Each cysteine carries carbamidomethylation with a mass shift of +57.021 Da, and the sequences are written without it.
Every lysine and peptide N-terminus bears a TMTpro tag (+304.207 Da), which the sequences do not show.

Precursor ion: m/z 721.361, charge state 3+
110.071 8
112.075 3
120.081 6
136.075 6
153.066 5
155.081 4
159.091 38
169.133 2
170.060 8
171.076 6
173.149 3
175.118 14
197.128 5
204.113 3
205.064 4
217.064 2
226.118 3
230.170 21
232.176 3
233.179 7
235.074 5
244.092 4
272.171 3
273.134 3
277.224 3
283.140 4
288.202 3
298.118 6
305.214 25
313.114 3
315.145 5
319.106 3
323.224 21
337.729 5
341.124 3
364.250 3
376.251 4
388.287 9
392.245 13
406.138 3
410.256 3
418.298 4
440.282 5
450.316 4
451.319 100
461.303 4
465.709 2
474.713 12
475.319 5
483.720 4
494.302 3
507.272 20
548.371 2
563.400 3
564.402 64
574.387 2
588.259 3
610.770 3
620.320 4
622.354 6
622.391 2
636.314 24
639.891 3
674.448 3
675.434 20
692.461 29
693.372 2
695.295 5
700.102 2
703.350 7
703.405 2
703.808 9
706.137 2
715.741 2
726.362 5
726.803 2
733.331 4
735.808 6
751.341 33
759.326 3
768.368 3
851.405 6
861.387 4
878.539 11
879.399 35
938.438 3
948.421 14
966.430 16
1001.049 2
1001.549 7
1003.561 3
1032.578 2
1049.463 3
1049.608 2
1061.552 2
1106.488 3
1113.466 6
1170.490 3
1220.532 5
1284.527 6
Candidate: SN[+0.9840]EDQSM[+15.9949]GNWQIK
Match confidence: 0.99
Modifications: deamidation on N2 and oxidation on M7
Calculated mass: 2161.0607 Da
Intensity explained: 63%
Taxon: Homo sapiens
Precursor neutral mass: 2161.061 Da
Ion assignments: 159.091 immonium W, 205.064 int. M[+15.9949]G, 217.064 int. SM[+15.9949]-H2O, 235.074 int. SM[+15.9949], 244.092 int. DQ, 305.214 cleaved tag, 315.145 int. WQ, 319.106 int. M[+15.9949]GN, 364.250 a1, 392.245 b1, 406.138 int. SM[+15.9949]GN, 451.319 y1, 507.272 b2, 564.402 y2, 636.314 b3, 674.448 y3-H2O, 675.434 y3-NH3, 692.461 y3, 733.331 b4-H2O, 751.341 b4, 851.405 a5, 861.387 b5-H2O, 878.539 y4, 879.399 b5, 938.438 a6, 948.421 b6-H2O, 966.430 b6, 1032.578 y6-NH3, 1049.463 b7-CH4SO, 1049.608 y6, 1106.488 b8-CH4SO, 1113.466 b7, 1170.490 b8, 1220.532 b9-CH4SO, 1284.527 b9

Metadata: Taxonomy: Homo sapiens. The peptides result from digestion with trypsin. Instrument and fragmentation method: Orbitrap Exploris 480, HCD.